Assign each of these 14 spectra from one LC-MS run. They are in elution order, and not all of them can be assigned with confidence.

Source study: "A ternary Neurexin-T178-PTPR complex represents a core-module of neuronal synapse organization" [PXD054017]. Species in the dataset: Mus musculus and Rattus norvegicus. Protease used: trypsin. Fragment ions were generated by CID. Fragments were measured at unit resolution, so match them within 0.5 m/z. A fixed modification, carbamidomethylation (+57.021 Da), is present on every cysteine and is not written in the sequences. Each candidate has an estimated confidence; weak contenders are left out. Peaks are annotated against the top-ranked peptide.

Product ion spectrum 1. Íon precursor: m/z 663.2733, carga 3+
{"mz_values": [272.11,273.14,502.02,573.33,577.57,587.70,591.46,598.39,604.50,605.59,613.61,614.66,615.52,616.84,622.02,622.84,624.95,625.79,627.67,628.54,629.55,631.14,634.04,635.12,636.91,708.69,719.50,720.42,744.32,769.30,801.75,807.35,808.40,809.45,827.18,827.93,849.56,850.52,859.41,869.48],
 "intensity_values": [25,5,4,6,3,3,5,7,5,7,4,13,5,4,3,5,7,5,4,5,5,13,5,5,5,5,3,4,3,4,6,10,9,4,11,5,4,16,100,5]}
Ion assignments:
y2 +PR: 272.11
y5 +ADD: 573.33
y6 +M[Oxidation]: 720.42
y7 +S: 807.35
b5: 604.50
b6 +D: 719.50
b10++: 591.46
Suggested sequence: VRGQYDEM[Oxidation]GESM[Oxidation]ADDPR - 99%
Modifications: oxidation on M8 and oxidation on M12
Calculated monoisotopic mass: 1986.8048 Da
Bond coverage: 6 of 16
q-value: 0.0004
Precursor neutral mass: 1986.798 Da

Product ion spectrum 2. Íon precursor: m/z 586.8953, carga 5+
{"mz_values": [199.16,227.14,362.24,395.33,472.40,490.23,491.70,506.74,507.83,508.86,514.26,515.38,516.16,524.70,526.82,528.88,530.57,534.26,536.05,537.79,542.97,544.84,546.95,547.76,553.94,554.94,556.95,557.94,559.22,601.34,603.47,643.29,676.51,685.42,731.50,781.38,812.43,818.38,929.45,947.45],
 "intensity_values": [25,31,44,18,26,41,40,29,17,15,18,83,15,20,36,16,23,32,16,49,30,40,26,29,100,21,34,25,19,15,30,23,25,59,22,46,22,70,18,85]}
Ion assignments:
y12++: 601.34
y14++ +PA: 685.42
b9++: 490.23
b16++: 781.38
b17+++ +P: 553.94
Suggested sequence: KAQKEEHGAQAGPASAPAPGSAPTQGSPFR - 60%
Precursor neutral mass: 2929.440 Da

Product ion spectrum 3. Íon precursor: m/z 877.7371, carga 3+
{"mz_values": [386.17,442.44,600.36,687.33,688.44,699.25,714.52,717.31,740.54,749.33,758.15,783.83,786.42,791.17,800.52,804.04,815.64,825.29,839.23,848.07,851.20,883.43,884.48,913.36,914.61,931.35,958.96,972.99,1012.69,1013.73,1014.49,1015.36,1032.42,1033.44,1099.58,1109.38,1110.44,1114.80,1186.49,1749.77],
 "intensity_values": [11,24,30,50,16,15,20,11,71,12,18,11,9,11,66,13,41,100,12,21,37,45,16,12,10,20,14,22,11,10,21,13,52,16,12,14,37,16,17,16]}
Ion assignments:
y5: 600.36
y6 +S: 687.33
y7 +V: 786.42
y8 +P: 883.43
y8++: 442.44
y9 +E: 1012.69
y10 +S: 1099.58
y16++: 800.52
y17++ +T: 851.20
y19++ +SQ: 958.96
b10: 931.35
b11 +T: 1032.42
b21++: 972.99
y3-H2O: 386.17
b8-NH3: 699.25
b10-H2O: 913.36
b16-H2O++ or y14-H2O++: 714.52
b24++ or y23-NH3++: 1114.80
b13 or y11: 1186.49
y6 iso1: 688.44
y8 iso1: 884.48
b11 iso1: 1033.44
Suggested sequence: DAEAGGSQSQTPGSTASSEPVSPVQEK - 90%
Modifications: none
Calculated monoisotopic mass: 2630.1944 Da
Bond coverage: 9 of 26
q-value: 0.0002
Precursor neutral mass: 2630.189 Da

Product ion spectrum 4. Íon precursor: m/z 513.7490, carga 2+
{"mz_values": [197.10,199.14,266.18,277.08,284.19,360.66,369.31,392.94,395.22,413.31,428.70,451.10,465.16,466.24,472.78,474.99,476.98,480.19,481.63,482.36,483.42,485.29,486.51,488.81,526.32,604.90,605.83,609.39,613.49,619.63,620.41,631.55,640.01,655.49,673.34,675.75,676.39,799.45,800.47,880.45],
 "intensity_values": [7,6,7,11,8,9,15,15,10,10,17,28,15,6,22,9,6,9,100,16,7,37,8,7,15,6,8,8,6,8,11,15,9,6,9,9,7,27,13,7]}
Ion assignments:
y2 +HK: 284.19
y3 +E: 413.31
y4 +L: 526.32
y5 +M[Oxidation]: 673.34
b7: 880.45
y2-H2O: 266.18
y3-H2O: 395.22
y5-H2O: 655.49
a2: 197.10
Suggested sequence: [Gln->pyro-Glu]-QIEM[Oxidation]LEHK - 90%
Modifications: cyclisation to pyroglutamate on the N-terminus and oxidation on M4
Calculated monoisotopic mass: 1025.4852 Da
Bond coverage: 5 of 7
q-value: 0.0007
Precursor neutral mass: 1025.483 Da

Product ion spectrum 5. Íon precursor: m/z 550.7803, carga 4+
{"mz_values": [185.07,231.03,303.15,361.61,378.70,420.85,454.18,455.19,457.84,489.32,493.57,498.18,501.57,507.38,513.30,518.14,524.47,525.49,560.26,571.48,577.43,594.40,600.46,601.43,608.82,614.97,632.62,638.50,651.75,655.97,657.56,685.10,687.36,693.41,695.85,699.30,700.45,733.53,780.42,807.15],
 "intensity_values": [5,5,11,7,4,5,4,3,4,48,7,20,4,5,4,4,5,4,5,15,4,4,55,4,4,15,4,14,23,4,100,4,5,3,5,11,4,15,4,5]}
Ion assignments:
y2 +KR: 303.15
y4 +AD: 489.32
y5 +A: 560.26
y7++ +PV: 378.70
y12++: 577.43
y15++ +PSK: 733.53
y16++ +F: 807.15
y17+++ +V: 571.48
y18+++ +S: 600.46
y19+++ +N: 638.50
y20+++ +G: 657.56
b2 +DD: 231.03
Suggested sequence: DDGNSVFPSKAPATGPVAADKR - 99%
Modifications: none
Calculated monoisotopic mass: 2199.0920 Da
Bond coverage: 11 of 21
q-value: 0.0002
Precursor neutral mass: 2199.092 Da

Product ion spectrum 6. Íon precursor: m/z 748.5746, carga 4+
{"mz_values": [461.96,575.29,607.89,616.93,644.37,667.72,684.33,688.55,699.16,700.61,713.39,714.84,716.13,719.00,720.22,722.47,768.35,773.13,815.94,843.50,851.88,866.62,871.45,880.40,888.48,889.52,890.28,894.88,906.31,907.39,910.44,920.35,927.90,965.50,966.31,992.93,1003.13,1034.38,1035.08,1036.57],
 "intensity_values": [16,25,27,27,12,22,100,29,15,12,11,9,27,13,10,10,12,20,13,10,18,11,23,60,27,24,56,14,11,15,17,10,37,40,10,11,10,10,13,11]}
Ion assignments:
y6: 644.37
y8 +FE: 920.35
y12++: 616.93
y26+++: 890.28
b16++: 815.94
b17++ +E: 880.40
b20++ +PAG: 992.93
b21++ +S: 1036.57
Suggested sequence: EHGNSVCFKVDGGGGEEPAGSFEDAEGPR - 90%
Modifications: only the fixed ones
Calculated monoisotopic mass: 2990.2737 Da
Bond coverage: 6 of 28
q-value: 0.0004
Precursor neutral mass: 2990.269 Da

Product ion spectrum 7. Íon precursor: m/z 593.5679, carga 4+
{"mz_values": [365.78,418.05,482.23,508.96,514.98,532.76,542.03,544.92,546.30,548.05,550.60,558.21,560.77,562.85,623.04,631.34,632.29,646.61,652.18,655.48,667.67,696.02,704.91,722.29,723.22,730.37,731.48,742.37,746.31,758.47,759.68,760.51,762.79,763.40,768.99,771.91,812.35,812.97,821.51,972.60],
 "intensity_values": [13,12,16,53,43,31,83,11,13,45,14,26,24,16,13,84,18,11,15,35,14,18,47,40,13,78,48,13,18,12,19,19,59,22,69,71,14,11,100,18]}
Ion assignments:
y5: 631.34
y6 +V: 730.37
y6++: 365.78
y11++: 655.48
y13++ +QV: 768.99
b6: 623.04
b7 +V: 722.29
b9++ +IQ: 482.23
b14++: 771.91
b14+++: 514.98
b15++ +V: 821.51
b15+++: 548.05
y12-H2O++: 696.02
y12++ or b19+++: 704.91
y7-NH3 or b15-H2O++: 812.35
y5 iso1: 632.29
b7 iso1: 723.22
y6 iso1: 731.48
Suggested sequence: IHAGDEVIQVNHQTVVGWQLK - 90%
Modifications: none
Calculated monoisotopic mass: 2370.2444 Da
Bond coverage: 8 of 20
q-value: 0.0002
Precursor neutral mass: 2370.242 Da

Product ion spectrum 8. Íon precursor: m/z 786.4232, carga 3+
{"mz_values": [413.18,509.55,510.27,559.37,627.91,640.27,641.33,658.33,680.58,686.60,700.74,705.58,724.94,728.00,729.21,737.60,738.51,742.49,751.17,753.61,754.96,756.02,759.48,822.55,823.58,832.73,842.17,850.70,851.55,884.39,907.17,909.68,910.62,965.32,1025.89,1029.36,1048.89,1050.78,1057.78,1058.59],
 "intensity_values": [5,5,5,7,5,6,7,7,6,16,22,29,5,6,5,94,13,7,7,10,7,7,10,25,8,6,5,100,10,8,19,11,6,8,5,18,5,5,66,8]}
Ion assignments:
y8: 822.55
y9 +S: 909.68
y14++: 737.60
y16++ +PE: 850.70
y19++ +PM[Oxidation]L: 1029.36
y19+++: 686.60
y20++ +G: 1057.78
y20+++: 705.58
b6: 658.33
b8 +PE: 884.39
b13++: 724.94
b6-NH3: 641.33
b14-H2O++: 759.48
y17++ or b17-H2O++: 907.17
y8 iso1: 823.58
y9 iso1: 910.62
Suggested sequence: DQGPM[Oxidation]LPEPPKNQSPVVLGPIK - 90%
Modifications: oxidation on M5
Calculated monoisotopic mass: 2356.2461 Da
Bond coverage: 6 of 21
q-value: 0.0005
Precursor neutral mass: 2356.248 Da

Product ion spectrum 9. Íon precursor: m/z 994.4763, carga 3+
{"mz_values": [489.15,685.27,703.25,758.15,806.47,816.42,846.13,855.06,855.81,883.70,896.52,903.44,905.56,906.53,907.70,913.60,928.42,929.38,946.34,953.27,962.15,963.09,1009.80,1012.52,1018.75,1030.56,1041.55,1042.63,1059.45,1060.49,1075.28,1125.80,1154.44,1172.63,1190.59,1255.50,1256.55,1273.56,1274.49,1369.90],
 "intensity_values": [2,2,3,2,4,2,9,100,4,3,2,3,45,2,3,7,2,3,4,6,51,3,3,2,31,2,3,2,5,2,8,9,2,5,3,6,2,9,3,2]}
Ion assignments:
y8: 903.44
y15++: 758.15
y16++ +P: 806.47
y17++ +P: 855.06
y18++ +T: 905.56
y19++ +L: 962.15
y20++ +I: 1018.75
y21++ +L: 1075.28
y22++ +T: 1125.80
y23++ +E: 1190.59
y26++ +PDM[Oxidation]: 1369.90
b9: 946.34
b10 +I: 1059.45
b11 +L: 1172.63
b12 +T: 1273.56
y17-H2O++: 846.13
y18-H2O++: 896.52
b9-H2O: 928.42
b10-H2O: 1041.55
b10-H2O iso1: 1042.63
b10 iso1: 1060.49
b12 iso1: 1274.49
Suggested sequence: GGEPDM[Oxidation]ETLILTPPPGTAGLDEEGEAGRR - 90%
Modifications: oxidation on M6
Calculated monoisotopic mass: 2980.4084 Da
Bond coverage: 11 of 28
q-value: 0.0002
Precursor neutral mass: 2980.407 Da

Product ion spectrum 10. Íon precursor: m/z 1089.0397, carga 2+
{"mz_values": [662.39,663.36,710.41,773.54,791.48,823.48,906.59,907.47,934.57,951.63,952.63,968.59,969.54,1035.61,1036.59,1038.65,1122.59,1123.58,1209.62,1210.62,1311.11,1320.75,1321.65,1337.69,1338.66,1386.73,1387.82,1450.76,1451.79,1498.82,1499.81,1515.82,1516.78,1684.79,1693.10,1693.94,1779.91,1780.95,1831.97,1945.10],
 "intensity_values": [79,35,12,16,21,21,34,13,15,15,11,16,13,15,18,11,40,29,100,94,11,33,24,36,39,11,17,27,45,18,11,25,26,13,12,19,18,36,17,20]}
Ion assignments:
y6: 662.39
y7 +E: 791.48
y8 +D: 906.59
y9 +E: 1035.61
y10 +S: 1122.59
y11 +S: 1209.62
y12 +Q: 1337.69
y13 +L: 1450.76
y16 +SNQ: 1779.91
b9: 968.59
b13: 1386.73
b14 +E: 1515.82
y7-H2O: 773.54
b7-NH3: 710.41
b8-NH3: 823.48
b9-NH3: 951.63
b10-NH3: 1038.65
b14-NH3: 1498.82
y6 iso1: 663.36
y8 iso1: 907.47
b9-NH3 iso1: 952.63
y10 iso1: 1123.58
y11 iso1: 1210.62
b14-NH3 iso1: 1499.81
b14 iso1: 1516.78
Suggested sequence: NGLLSNQLQSSEDEPAFISK - 99%
Modifications: none
Calculated monoisotopic mass: 2176.0648 Da
Bond coverage: 9 of 19
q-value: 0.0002
Precursor neutral mass: 2176.065 Da

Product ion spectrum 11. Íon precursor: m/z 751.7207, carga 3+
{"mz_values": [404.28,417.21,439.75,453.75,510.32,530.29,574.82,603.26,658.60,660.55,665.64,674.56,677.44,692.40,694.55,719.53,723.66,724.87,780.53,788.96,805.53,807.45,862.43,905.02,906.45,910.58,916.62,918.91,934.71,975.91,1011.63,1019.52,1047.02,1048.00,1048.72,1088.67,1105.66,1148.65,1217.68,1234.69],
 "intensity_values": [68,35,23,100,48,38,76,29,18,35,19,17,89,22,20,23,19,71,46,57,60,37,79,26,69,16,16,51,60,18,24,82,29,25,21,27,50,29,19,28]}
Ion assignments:
y3 +KNR: 417.21
y6 +NIY: 807.45
y6++: 404.28
y9 +VIE: 1148.65
y9++: 574.82
b11++: 603.26
b13++ +IE: 723.66
b16++ +NIY: 918.91
y12-H2O++: 694.55
Suggested sequence: M[Oxidation]TDLLEEGVTVIENIYKNR - 90%
Modifications: oxidation on M1
Calculated monoisotopic mass: 2252.1358 Da
Bond coverage: 4 of 18
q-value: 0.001
Precursor neutral mass: 2252.140 Da

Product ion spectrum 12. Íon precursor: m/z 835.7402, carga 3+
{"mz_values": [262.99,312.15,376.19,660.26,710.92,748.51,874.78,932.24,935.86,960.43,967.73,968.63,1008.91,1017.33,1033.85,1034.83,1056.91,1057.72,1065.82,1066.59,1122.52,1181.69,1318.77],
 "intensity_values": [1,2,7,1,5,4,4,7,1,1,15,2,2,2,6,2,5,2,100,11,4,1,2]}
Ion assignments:
y10: 1181.69
y11 +H: 1318.77
y15++: 874.78
y16++ +D: 932.24
y17++ +A: 967.73
y19++ +PV: 1065.82
y19+++: 710.92
y20++ +L: 1122.52
y20+++: 748.51
b3 +M[Oxidation]DL: 376.19
Suggested sequence: M[Oxidation]DLPVADDNTVHFNSTLM[Oxidation]ALIR - 90%
Modifications: oxidation on M1 and oxidation on M18
Calculated monoisotopic mass: 2504.2039 Da
Bond coverage: 7 of 21
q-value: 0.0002
Precursor neutral mass: 2504.199 Da

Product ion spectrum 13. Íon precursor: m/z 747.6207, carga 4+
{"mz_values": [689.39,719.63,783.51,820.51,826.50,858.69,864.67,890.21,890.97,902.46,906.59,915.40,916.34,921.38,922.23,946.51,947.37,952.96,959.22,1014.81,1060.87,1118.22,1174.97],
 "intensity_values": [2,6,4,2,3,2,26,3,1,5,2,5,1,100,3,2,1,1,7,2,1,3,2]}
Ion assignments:
y16++: 890.21
y20++: 1118.22
y21+++ +L: 783.51
y22+++ +E: 826.50
y23+++ +N: 864.67
y25+++ +GL: 921.38
Suggested sequence: LLGLNELDDLLGKESPSKDSEPSCWGK - 90%
Modifications: only the fixed ones
Calculated monoisotopic mass: 2986.4594 Da
Bond coverage: 6 of 26
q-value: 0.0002
Precursor neutral mass: 2986.454 Da

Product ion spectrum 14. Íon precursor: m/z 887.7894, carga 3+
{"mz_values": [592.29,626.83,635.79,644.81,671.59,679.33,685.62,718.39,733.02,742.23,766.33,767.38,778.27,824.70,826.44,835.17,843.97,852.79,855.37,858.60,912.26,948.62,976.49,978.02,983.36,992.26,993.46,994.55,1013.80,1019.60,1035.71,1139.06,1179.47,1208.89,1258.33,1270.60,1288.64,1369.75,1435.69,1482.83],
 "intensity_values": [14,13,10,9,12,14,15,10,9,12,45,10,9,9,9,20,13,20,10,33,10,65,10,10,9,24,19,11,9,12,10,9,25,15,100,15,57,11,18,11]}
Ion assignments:
y5: 592.29
y6 +S: 679.33
y7 +S: 766.33
y9 +NL: 993.46
y10 +W: 1179.47
b12: 1270.60
b12++: 635.79
b13 +V: 1369.75
b13++: 685.62
b14 +L: 1482.83
b14++: 742.23
b15++ +W: 835.17
b17++ +NL: 948.62
b18++ +S: 992.26
b19++ +S: 1035.71
b22++ +CDA: 1208.89
b23++ +V: 1258.33
b12-H2O++: 626.83
b14-H2O++: 733.02
b15-NH3++ or b15-H2O++: 826.44
y7 iso1: 767.38
y9 iso1: 994.55
Suggested sequence: SIDAEVRELVTGVLWNLSSCDAVK - 90%
Modifications: only the fixed ones
Calculated monoisotopic mass: 2660.3480 Da
Bond coverage: 9 of 23
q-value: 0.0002
Precursor neutral mass: 2660.346 Da